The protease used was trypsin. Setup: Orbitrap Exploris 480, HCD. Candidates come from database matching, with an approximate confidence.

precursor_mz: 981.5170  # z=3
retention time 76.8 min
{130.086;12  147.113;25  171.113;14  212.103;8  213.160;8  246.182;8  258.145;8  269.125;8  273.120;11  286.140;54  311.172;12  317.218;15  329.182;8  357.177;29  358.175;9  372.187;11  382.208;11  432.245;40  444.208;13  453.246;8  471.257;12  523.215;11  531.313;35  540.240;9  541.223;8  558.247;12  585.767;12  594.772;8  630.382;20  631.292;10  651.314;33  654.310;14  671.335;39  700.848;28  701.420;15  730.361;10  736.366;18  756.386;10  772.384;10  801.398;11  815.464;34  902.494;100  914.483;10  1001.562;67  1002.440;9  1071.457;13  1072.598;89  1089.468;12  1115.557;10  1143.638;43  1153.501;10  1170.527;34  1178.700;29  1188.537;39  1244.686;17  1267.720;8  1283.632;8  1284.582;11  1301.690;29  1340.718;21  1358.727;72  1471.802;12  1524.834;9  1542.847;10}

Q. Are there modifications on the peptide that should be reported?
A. None.

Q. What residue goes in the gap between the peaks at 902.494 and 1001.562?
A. It works out to 99.068, which fits valine (V) (residue mass 99.068).

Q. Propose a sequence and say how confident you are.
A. ADVASNLTDDSVIVALGGTAAVSNAVVDAVK - very strong, 99%

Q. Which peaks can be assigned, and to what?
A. y(1) at 147.113 | y(2) at 246.182 | y(3) at 317.218 | y(4) at 432.245 | y(5) at 531.313 | y(6) at 630.382 | y(7) at 701.420 | y(8) at 815.464 | y(9) at 902.494 | y(10) at 1001.562 | y(11) at 1072.598 | y(12) at 1143.638 | y(13) at 1244.686 | y(15) at 1358.727 | y(16) at 1471.802 | y(17) at 1542.847 | b(3) at 286.140 | b(4) at 357.177 | b(5) at 444.208 | b(6) at 558.247 | b(7) at 671.335 | b(8) at 772.384 | b(10) at 1002.440 | b(11) at 1089.468 | b(12) at 1188.537 | y(1)-NH3 at 130.086 | y(15)-H2O at 1340.718 | y(17)-H2O at 1524.834 | b(6)-H2O at 540.240 | b(6)-NH3 at 541.223 | b(7)-NH3 at 654.310 | b(11)-H2O at 1071.457 | b(12)-H2O at 1170.527 | a(3) at 258.145 | a(4) at 329.182 | internal VA at 171.113 | internal VI at 213.160 | internal ASN at 273.120 | internal VASN at 372.187

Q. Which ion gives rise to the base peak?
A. Ion: y(9). m/z: 902.494. Corresponds to the last 9 residues (SNAVVDAVK), charge 1+.

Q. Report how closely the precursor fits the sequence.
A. The theoretical value, m/z 981.5154, yields a relative error of +1.6 ppm.

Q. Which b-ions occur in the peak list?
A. b3, b4, b5, b6, b7, b8, b10, b11 and b12.

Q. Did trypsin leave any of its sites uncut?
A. It has none.